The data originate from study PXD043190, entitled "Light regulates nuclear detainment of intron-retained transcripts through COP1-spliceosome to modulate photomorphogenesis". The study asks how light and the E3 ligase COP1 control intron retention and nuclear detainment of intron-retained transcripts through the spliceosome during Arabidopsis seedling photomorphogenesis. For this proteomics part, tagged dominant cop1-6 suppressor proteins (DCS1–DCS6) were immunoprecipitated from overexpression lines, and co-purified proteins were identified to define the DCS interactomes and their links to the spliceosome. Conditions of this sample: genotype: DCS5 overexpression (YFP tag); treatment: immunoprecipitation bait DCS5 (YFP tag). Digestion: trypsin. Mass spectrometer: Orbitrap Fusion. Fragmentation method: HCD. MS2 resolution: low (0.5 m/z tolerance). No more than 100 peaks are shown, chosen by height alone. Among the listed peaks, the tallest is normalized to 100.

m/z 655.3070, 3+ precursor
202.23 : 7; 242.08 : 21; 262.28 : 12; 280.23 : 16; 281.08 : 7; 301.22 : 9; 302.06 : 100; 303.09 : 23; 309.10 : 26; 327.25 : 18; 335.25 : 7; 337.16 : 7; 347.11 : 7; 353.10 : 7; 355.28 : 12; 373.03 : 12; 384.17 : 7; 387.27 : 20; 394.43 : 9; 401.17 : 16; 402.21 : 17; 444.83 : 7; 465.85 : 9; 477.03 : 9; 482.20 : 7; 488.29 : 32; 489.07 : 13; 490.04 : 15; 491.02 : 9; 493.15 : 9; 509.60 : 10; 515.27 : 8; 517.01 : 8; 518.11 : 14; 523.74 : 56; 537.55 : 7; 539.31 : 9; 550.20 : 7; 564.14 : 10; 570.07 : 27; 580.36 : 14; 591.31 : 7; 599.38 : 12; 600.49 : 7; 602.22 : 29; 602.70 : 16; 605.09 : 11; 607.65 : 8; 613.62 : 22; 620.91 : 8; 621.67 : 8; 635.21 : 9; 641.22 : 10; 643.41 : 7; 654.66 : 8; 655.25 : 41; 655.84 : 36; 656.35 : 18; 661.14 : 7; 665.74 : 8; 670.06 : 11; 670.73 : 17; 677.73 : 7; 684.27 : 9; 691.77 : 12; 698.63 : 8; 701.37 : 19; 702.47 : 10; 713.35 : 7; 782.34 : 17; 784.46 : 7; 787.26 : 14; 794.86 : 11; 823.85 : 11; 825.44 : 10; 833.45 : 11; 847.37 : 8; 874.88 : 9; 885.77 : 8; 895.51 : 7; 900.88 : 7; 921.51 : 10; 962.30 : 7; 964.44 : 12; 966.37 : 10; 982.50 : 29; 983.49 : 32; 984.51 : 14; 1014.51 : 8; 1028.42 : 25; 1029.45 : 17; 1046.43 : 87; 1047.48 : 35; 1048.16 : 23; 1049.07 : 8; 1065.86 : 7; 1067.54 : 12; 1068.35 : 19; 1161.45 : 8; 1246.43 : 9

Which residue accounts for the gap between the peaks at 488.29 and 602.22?
Between the peaks lies a gap of 113.93, matching asparagine (N), for which the residue mass is 114.04.

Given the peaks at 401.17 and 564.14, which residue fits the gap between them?
The spacing of 162.97 matches tyrosine (Y), whose residue mass is 163.06.

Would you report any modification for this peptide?
Yes. What should be reported: oxidation on M12.

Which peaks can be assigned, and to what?
y4 at 488.29, y5 +N at 602.22, y6 +V at 701.37, y9 +PTM[Oxidation] at 1046.43, y9^2 at 523.74, y10^2 +L at 580.36, y14^2 at 782.34, b3 +DAD at 302.06, b4 +V at 401.17, b5 +Y at 564.14, b17^2 at 895.51, y6-NH3 at 684.27, b8-H2O or b15^2 at 787.26, y6 isotope at 702.47, y9 isotope at 1047.48

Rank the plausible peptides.
- DADVYGPSLPTM[Oxidation]VNPESR 99%

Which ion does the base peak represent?
For m/z 302.06, the assignment is b3: the first 3 residues (DAD), charge 1+.

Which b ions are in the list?
b3, b4, b5 and b17.

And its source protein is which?
Fe-S cluster assembly factor HCF101, chloroplastic (HCF101, Q6STH5), residues 212 to 229.

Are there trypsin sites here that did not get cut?
None present.